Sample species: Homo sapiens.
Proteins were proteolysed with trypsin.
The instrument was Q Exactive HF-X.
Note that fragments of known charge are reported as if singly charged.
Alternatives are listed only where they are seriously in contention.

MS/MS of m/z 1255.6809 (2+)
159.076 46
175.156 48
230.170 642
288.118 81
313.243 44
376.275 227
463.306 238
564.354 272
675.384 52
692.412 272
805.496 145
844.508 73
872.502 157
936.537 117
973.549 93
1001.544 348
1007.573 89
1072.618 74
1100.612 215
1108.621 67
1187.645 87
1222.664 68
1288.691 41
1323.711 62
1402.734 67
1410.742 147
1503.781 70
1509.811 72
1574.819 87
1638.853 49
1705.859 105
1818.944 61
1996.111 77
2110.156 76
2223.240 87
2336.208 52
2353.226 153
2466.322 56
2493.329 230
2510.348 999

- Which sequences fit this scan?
  SAELNK[TMT6plex]EVSTNTAMIQTSK[TMT6plex], probability 0.99

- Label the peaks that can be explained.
  y1 at 376.275, y2 at 463.306, y3 at 564.354, y4 at 692.412, y5 at 805.496, y6 at 936.537, y7 at 1007.573, y8 at 1108.621, y9 at 1222.664, y10 at 1323.711, y11 at 1410.742, y12 at 1509.811, y13 at 1638.853, y14 at 1996.111, y15 at 2110.156, y16 at 2223.240, b2 at 159.076, b3 at 288.118, b6 at 872.502, b7 at 1001.544, b8 at 1100.612, b9 at 1187.645, b10 at 1288.691, b11 at 1402.734, b12 at 1503.781, b13 at 1574.819, b14 at 1705.859, b15 at 1818.944, y4-NH3 at 675.384, a6 at 844.508, a7 at 973.549, a8 at 1072.618, precursor at 2510.348, cleaved tag at 230.170

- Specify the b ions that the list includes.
  b2, b3, b6, b7, b8, b9, b10, b11, b12, b13, b14 and b15.

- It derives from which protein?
  Keratin, type I cytoskeletal 13 (KRT13, P13646), residues 300 to 318.

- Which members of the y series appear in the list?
  y1, y2, y3, y4, y5, y6, y7, y8, y9, y10, y11, y12, y13, y14, y15 and y16.

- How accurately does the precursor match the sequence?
  Error +0.4 ppm vs. calculated m/z 1255.6805.